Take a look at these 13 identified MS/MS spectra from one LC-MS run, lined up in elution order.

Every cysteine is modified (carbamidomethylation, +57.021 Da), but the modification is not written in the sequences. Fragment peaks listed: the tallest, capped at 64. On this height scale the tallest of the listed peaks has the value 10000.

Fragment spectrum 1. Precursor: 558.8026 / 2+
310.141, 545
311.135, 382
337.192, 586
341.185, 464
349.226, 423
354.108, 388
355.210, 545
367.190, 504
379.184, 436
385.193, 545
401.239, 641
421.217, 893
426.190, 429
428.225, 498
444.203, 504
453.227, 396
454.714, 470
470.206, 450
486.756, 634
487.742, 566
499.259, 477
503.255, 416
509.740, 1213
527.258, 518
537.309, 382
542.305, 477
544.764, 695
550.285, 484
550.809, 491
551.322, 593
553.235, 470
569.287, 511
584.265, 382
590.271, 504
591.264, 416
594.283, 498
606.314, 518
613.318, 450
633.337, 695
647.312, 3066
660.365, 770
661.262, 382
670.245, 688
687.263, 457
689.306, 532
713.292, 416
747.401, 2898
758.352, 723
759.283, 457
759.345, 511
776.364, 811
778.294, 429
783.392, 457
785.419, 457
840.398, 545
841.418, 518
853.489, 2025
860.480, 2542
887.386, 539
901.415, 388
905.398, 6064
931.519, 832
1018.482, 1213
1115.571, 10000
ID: GQALSGNQTIK (confidence 90%)
Labelled peaks: y6 = 660.365, y7 = 747.401, y8 = 860.480, y9 = 931.519, b9-NH3 = 840.398, prec-NH3²⁺ = 550.285

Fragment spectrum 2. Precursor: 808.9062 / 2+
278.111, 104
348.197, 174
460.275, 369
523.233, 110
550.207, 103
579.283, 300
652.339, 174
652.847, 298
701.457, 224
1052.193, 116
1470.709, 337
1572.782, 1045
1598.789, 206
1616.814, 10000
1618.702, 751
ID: TPDDDTRDKLIAEK (confidence 90%)
Labelled peaks: y4 = 460.275, y6 = 701.457, y11²⁺ = 652.339, b10²⁺ = 579.283, b13 = 1470.709, prec = 1616.814

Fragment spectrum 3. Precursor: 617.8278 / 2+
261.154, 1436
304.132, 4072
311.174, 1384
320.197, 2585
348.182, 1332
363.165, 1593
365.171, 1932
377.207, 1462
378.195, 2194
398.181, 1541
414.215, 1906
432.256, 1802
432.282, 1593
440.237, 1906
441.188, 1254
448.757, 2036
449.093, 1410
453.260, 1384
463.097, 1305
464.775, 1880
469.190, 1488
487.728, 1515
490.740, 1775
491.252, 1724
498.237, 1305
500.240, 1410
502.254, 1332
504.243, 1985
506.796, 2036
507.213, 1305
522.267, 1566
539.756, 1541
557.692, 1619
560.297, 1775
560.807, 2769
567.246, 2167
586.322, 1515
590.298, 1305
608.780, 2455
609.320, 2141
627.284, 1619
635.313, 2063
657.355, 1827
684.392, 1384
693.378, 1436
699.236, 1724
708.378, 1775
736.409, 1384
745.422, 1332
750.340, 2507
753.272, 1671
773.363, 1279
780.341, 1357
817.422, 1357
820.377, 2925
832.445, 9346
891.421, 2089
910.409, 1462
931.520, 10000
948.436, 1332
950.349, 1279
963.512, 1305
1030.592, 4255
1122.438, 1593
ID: GM(+15.99)VVSQNAIATK (confidence 90%)
Labelled peaks: y4 = 432.282, y7 = 745.422, y8 = 832.445, y9 = 931.520, y10 = 1030.592, b3 = 304.132, y10-H2O²⁺ = 506.796, prec-NH3²⁺ = 609.320

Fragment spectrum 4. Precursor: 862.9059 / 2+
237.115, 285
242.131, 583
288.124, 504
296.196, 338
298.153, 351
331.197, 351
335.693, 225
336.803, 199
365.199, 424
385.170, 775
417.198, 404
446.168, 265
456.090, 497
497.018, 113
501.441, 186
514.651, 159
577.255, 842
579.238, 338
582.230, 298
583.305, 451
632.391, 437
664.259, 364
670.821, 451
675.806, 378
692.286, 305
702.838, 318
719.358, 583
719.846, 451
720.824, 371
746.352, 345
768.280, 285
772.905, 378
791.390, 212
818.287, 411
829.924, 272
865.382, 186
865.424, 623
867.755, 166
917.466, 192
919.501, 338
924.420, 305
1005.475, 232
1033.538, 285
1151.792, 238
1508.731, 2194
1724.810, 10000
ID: TDAPVVHVVDDDESAR (confidence 90%)
Labelled peaks: y5 = 577.255, y6 = 692.286, y12²⁺ = 670.821, y13²⁺ = 719.358, y14 = 1508.731, b3 = 288.124, b4 = 385.170, b6 = 583.305, b10 = 1033.538, y14-NH3²⁺ = 746.352, prec = 1724.810, internal-PVV = 296.196

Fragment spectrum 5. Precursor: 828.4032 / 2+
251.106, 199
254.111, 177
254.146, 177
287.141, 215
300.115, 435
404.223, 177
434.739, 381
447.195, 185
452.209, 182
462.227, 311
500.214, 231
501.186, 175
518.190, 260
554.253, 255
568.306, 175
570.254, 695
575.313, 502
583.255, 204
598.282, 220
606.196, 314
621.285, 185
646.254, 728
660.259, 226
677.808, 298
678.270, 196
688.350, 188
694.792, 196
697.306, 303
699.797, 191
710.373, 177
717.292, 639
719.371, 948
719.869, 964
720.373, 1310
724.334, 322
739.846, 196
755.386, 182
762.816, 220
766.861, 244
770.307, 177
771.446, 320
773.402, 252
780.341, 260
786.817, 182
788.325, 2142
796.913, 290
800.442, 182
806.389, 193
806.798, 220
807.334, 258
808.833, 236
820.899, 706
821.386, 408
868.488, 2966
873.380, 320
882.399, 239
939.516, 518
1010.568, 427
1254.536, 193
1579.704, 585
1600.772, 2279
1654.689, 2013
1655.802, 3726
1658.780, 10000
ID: M(+15.99)APDSGAAAPPVIDTAR (confidence 99%)
Labelled peaks: y4 = 462.227, y5 = 575.313, y7 = 771.446, y8 = 868.488, y9 = 939.516, y10 = 1010.568, y15²⁺ = 719.371, b5 = 518.190, b7 = 646.254, b8 = 717.292, b9 = 788.325, y15-H2O²⁺ = 710.373, b9-H2O = 770.307, prec = 1655.802, y15²⁺ iso1 = 719.869, y15²⁺ iso2 = 720.373

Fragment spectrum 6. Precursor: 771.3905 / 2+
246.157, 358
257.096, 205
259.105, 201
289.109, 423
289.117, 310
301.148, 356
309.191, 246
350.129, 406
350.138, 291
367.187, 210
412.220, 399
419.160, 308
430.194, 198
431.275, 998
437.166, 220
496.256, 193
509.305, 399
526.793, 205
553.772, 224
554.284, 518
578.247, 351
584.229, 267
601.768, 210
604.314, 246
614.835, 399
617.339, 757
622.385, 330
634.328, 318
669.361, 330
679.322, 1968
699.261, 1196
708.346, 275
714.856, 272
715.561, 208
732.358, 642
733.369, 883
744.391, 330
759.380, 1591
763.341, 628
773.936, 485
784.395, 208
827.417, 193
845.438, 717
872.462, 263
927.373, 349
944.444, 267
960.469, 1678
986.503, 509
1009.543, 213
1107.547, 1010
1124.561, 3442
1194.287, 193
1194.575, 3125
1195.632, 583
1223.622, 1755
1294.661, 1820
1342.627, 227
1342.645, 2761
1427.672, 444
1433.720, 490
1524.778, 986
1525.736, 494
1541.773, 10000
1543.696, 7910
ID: KAPDGSNLPGLMDAR (confidence 90%)
Labelled peaks: y2 = 246.157, y7 = 759.380, y8 = 872.462, y9 = 986.503, y13 = 1342.645, b4 = 412.220, prec = 1541.773
Probably mixed in: DAYSFDLDADGARK, charge 2, m/z 772.35; its peaks: y4 = 431.275, b4 = 437.166, y6 = 617.339, b6 = 699.261, y7 = 732.358, b8 = 927.373, y9 = 960.469, y10 = 1107.547, y11 = 1194.575

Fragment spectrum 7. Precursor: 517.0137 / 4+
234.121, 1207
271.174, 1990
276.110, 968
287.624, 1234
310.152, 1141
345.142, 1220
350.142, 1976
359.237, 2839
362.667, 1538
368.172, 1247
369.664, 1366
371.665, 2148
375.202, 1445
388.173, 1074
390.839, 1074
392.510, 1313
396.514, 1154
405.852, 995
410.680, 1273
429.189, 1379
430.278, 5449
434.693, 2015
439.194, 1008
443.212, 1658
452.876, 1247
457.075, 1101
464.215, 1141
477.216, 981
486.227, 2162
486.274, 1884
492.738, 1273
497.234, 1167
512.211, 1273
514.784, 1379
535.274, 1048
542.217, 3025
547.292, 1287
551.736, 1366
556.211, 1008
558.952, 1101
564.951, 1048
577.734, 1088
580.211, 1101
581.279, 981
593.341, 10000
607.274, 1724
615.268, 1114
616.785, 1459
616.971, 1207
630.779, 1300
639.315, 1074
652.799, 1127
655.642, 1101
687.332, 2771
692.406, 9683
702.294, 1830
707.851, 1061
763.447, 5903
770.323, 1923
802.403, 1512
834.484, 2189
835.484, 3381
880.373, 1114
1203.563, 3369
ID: LNFSHGAHETHAAVYAAIR (confidence 99%)
Labelled peaks: y3 = 359.237, y4 = 430.278, y5 = 593.341, y6 = 692.406, y7 = 763.447, y8 = 834.484, y9²⁺ = 486.274, y15²⁺ = 802.403, y15³⁺ = 535.274, b3 = 375.202, b9²⁺ = 497.234, b13²⁺ = 687.332, y2-NH3 = 271.174, b5-H2O = 581.279, b11-H2O²⁺ = 607.274, internal-THA = 310.152, internal-FSHG = 429.189, internal-AHET = 439.194

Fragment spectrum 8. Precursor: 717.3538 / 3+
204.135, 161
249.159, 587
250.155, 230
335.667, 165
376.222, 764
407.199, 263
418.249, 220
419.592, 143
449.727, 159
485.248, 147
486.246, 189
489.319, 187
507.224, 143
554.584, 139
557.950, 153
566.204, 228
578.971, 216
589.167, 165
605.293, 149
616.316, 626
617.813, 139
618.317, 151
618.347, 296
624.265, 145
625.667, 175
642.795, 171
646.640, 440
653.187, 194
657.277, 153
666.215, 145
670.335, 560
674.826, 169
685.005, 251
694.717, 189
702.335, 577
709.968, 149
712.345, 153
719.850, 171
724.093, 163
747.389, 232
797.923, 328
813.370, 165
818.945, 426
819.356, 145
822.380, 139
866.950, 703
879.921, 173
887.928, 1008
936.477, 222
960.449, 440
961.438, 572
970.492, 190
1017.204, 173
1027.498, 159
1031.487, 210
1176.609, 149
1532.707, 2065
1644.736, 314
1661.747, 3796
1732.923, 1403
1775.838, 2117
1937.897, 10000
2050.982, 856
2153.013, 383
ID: VIYLEEGDYVALDHDSRR (confidence 99%)
Labelled peaks: y3 = 418.249, y5 = 670.335, y5²⁺ = 335.667, y7²⁺ = 449.727, y8²⁺ = 485.248, y10²⁺ = 616.316, y12²⁺ = 702.335, y13 = 1532.707, y14 = 1661.747, y15²⁺ = 887.928, y16 = 1937.897, y16³⁺ = 646.640, y17 = 2050.982, b3 = 376.222, b5 = 618.347, b6 = 747.389, y14-NH3 = 1644.736, y14-H2O²⁺ = 822.380, y16-H2O²⁺ = 960.449

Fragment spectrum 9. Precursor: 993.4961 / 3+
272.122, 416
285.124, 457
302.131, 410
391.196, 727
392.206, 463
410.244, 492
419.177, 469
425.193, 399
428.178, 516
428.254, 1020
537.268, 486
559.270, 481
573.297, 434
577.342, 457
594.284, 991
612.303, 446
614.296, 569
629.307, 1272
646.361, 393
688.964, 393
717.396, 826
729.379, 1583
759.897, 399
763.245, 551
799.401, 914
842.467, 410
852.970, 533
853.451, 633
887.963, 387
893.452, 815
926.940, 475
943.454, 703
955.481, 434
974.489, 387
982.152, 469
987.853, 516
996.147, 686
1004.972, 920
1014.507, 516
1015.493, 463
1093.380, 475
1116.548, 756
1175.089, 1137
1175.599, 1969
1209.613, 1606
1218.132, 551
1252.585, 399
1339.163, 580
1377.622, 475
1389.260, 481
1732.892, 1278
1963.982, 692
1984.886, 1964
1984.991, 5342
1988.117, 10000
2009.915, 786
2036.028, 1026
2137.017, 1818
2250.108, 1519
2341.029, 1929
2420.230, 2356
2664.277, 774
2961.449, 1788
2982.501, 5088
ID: DSVGSLAVIKPHEVNWMTAGSGITHSER (confidence 90%)
Labelled peaks: y3 = 391.196, y5 = 629.307, y7 = 799.401, y9 = 943.454, y10 = 1014.507, y18²⁺ = 1004.972, y19 = 2137.017, y20 = 2250.108, y21²⁺ = 1175.089, y22 = 2420.230, y25²⁺ = 1339.163, b3 = 302.131, b6 = 559.270, b8 = 729.379, b9 = 842.467, b16 = 1732.892, b19 = 2036.028, b23²⁺ = 1175.599, y20-H2O²⁺ = 1116.548, b5-H2O = 428.178, b7-H2O = 612.303, b18-NH3²⁺ = 974.489, internal-WMT = 419.177

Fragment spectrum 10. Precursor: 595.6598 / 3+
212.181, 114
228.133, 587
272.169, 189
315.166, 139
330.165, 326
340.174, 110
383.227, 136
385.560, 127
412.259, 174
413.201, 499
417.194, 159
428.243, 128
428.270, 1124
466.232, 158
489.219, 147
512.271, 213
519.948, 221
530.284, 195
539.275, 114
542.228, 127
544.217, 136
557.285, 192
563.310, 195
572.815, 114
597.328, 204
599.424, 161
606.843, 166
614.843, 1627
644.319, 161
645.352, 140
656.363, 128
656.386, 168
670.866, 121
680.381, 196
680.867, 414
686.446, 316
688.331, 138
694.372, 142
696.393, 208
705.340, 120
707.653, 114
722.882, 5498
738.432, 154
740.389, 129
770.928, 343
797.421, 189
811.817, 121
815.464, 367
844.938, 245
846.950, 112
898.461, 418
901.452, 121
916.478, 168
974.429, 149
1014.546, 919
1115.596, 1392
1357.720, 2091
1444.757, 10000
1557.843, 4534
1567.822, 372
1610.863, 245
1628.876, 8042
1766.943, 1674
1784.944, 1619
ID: GVALSEITVCVLDRPR (confidence 99%)
Labelled peaks: y2 = 272.169, y3 = 428.270, y5 = 656.386, y8 = 1014.546, y9 = 1115.596, y10²⁺ = 614.843, y12 = 1444.757, y12²⁺ = 722.882, y13 = 1557.843, y13³⁺ = 519.948, y14 = 1628.876, b3 = 228.133, b5 = 428.243, b6 = 557.285, b13 = 1357.720, b15 = 1610.863, y6-NH3 = 738.432, y7-NH3 = 898.461, y11-NH3²⁺ = 670.866, b6-H2O = 539.275, b15-NH3²⁺ = 797.421, internal-LSE = 330.165

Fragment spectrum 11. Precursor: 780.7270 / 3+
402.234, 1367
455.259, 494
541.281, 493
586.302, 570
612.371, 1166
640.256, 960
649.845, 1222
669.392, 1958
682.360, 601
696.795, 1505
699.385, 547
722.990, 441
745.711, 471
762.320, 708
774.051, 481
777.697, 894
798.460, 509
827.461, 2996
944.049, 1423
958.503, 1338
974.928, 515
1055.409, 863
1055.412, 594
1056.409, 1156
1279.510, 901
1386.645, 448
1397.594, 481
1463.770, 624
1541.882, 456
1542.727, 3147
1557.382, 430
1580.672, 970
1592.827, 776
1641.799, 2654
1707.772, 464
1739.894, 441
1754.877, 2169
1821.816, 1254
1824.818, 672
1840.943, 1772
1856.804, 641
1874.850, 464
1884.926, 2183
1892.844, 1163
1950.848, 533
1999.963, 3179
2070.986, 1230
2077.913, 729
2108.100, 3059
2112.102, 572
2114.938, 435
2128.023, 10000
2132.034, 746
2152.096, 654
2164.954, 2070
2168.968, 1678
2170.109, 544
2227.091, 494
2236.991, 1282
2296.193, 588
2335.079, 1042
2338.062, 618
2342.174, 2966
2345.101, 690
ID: LVGANMIVGVDINPDREEWGR (confidence 90%)
Labelled peaks: y11 = 1386.645, y13 = 1542.727, y14 = 1641.799, y15 = 1754.877, y17 = 1999.963, y18 = 2070.986, y19 = 2128.023, y20 = 2227.091, b5 = 455.259, b6 = 586.302, b7 = 699.385, b8 = 798.460, b7-NH3 = 682.360

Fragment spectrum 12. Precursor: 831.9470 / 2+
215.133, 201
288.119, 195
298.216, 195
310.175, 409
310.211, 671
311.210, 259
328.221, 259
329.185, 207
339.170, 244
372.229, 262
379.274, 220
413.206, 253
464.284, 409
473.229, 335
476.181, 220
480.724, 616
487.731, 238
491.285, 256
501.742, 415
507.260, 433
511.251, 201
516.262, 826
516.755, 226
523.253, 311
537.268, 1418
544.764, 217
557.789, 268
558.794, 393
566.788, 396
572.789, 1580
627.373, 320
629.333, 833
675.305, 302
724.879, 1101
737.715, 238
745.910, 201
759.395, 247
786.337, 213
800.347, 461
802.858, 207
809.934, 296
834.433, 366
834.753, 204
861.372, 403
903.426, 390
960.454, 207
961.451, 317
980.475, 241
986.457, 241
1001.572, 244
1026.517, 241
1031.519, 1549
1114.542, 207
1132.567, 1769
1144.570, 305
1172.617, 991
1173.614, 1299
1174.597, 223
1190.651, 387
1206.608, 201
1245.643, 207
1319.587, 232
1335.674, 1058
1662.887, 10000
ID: LTLYPALRFDYYK (confidence 90%)
Labelled peaks: y2 = 310.175, y9 = 1172.617, y10 = 1335.674, y11²⁺ = 724.879, b3 = 328.221, b4 = 491.285, b10 = 1190.651, b3-H2O = 310.211, b10-NH3 = 1173.614, prec = 1662.887

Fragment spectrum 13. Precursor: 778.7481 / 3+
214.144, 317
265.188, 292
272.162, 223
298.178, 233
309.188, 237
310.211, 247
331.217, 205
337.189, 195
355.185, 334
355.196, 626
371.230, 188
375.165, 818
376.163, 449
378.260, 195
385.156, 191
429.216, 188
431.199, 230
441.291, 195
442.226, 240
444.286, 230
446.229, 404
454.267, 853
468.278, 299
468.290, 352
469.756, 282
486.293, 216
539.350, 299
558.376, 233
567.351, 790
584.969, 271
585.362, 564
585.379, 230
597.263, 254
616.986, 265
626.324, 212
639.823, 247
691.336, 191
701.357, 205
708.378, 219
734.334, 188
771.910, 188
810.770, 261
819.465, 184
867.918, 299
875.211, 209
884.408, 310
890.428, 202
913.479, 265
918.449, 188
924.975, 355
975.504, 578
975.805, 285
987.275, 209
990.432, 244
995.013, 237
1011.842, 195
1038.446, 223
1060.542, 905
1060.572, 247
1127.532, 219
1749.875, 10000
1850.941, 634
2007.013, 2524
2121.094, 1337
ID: ITLGTVPNYVPMAFLAAEDRR (confidence 90%)
Labelled peaks: y2 = 331.217, y15 = 1749.875, y16²⁺ = 924.975, y17²⁺ = 975.504, y18 = 2007.013, y19²⁺ = 1060.542, b5 = 486.293, b6 = 585.362, y3-NH3 = 429.216, y18-H2O²⁺ = 995.013, b3-H2O = 310.211, b5-H2O = 468.278, b6-H2O = 567.351, internal-TLG = 272.162, internal-TVP = 298.178, internal-GTVP = 355.196, internal-LGTV = 371.230, internal-PNY = 375.165

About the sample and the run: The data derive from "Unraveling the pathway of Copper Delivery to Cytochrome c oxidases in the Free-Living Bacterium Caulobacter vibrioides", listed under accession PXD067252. The sample originates from Caulobacter vibrioides NA1000. Sample conditions: strain: NA1000; material: whole cells. Protease: trypsin. For these measurements the instrument was timsTOF Pro.